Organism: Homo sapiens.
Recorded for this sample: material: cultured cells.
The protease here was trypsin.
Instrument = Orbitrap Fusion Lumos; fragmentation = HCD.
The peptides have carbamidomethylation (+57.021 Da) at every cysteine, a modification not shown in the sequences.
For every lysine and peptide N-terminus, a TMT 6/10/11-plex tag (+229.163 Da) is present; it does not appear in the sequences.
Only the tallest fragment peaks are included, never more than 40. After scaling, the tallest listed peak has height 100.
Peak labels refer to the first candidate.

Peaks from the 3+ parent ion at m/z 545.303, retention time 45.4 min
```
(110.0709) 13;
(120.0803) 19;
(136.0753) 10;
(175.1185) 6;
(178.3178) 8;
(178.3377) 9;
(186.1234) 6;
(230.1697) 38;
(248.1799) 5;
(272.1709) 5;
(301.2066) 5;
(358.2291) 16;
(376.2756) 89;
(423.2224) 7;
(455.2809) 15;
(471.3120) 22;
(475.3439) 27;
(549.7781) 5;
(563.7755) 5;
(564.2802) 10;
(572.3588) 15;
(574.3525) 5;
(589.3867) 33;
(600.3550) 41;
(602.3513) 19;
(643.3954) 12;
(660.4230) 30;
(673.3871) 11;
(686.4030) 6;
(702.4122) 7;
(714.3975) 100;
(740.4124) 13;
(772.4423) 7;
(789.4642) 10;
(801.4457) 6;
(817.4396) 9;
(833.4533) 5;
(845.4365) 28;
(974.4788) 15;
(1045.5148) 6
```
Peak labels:
whole tag 230.1697
b1 358.2291
y1 376.2756
b2 471.3120
y2 475.3439
a3 572.3588
y3 589.3867
b3 600.3550
y4-NH3 643.3954
y4 660.4230
a4 686.4030
b4 714.3975
y5-NH3 772.4423
y5 789.4642
a5 817.4396
b5 845.4365
b6 974.4788
b7 1045.5148
Possible sequences:
1) QLENMEANVK (prob. 0.99)
PTMs: only the fixed ones; Molecular formula: C64[13C]8H122N16[15N]2O22S; Protein: Cyclin-T1 (CCNT1, O60563); Residues: 406-415; Stretches of unproven order: none